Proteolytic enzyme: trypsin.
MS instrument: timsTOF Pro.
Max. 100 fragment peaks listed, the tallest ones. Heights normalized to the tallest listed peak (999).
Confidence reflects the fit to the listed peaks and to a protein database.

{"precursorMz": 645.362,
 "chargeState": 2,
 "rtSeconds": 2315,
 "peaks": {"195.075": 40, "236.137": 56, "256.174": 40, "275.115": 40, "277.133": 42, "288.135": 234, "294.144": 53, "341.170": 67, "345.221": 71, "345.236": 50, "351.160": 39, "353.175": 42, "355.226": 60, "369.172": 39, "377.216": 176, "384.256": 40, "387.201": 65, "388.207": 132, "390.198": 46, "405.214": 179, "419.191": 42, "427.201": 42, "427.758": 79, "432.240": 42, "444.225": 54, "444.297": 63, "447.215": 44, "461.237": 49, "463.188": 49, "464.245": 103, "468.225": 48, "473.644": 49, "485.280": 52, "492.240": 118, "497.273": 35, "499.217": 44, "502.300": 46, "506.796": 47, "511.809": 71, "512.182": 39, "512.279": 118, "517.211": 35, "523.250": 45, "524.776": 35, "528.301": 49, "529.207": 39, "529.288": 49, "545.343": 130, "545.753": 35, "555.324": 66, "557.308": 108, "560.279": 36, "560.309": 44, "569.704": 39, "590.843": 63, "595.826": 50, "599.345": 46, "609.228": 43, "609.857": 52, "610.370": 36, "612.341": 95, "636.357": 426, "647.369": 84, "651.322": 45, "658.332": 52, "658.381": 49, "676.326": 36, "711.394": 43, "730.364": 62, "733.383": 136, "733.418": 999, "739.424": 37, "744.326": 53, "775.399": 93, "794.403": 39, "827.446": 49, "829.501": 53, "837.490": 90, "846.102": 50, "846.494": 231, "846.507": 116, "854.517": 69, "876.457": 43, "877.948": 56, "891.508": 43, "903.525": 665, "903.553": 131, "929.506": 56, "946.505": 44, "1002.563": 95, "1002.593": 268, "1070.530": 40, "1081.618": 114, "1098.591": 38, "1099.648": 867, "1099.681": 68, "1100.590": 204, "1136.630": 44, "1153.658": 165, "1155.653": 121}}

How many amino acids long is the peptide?
A total of 12 residues.

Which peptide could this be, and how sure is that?
W[+3.9949]PVGLSTTVAVR [0.90]

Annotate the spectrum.
b(2) (288.135), y(3) (345.221), b(3) (387.201), b(4) (444.225), y(4) (444.297), y(5) (545.343), b(5) (557.308), parent-H2O^2+ (636.357), y(7) (733.418), y(8) (846.507), y(9) (903.525), y(10) (1002.593), y(11) (1099.648)

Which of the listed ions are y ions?
y3, y4, y5, y7, y8, y9, y10 and y11.